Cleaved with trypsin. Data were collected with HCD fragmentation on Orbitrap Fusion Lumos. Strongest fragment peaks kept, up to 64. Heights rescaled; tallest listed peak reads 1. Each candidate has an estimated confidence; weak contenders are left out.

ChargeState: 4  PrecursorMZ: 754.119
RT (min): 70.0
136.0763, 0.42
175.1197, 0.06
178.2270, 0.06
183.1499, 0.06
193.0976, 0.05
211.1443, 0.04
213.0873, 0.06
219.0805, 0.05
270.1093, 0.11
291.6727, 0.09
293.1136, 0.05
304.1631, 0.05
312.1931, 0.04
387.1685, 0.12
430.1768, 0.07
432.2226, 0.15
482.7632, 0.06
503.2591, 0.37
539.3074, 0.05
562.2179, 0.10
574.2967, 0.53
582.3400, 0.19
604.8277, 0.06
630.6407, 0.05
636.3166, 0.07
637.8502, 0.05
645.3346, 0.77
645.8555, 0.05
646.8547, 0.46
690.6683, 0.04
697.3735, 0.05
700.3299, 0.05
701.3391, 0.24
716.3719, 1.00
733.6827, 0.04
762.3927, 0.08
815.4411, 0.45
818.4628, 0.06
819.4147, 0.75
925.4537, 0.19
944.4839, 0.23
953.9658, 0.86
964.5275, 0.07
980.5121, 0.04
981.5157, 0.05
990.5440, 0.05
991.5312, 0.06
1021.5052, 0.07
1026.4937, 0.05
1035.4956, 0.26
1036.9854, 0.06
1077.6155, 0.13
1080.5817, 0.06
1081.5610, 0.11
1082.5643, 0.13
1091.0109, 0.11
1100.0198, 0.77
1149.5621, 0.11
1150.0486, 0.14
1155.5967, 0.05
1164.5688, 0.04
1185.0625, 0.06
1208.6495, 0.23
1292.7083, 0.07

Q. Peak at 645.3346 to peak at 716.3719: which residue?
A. For a gap of 71.0373, the match is alanine (A), with residue mass 71.0371.

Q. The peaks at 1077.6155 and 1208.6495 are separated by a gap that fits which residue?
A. The spacing of 131.0340 matches methionine (M), whose residue mass is 131.0405.

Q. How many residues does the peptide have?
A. It contains 27 residues.

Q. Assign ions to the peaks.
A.
mz,ion
136.08,imm. Y
175.12,y1
213.09,internal-PD
219.08,internal-SM
270.11,internal-PDG
293.11,internal-YE
304.16,y2
430.18,internal-PSMN
432.22,y3
482.76,b8²⁺
503.26,y4
539.31,b9²⁺
562.22,internal-PDGYE
574.30,y5
604.83,b10²⁺
636.32,b17³⁺
645.33,y6
690.67,b18³⁺
716.37,y7
733.68,b19³⁺
762.39,b13²⁺
815.44,y8
819.41,b14²⁺
925.45,b16²⁺
944.48,y9
953.97,b17²⁺
964.53,b8
1026.49,b18-H2O²⁺
1035.50,b18²⁺
1077.62,b9
1091.01,b19-H2O²⁺
1100.02,b19²⁺
1149.56,b20²⁺
1164.57,y11
1185.06,b21²⁺
1208.65,b10

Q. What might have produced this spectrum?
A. LVEDTRIHIMPSMNPDGYEVAAAAQER
Certainty: near certain
Other possibilities: -

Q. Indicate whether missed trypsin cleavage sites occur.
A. Yes, 1; the enzyme did not cut after R6.

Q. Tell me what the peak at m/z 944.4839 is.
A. Peak m/z 944.4839 -> y9: the last 9 residues (EVAAAAQER), charge 1+.

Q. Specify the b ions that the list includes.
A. b8, b9, b10, b13, b14, b16, b17, b18, b19, b20 and b21.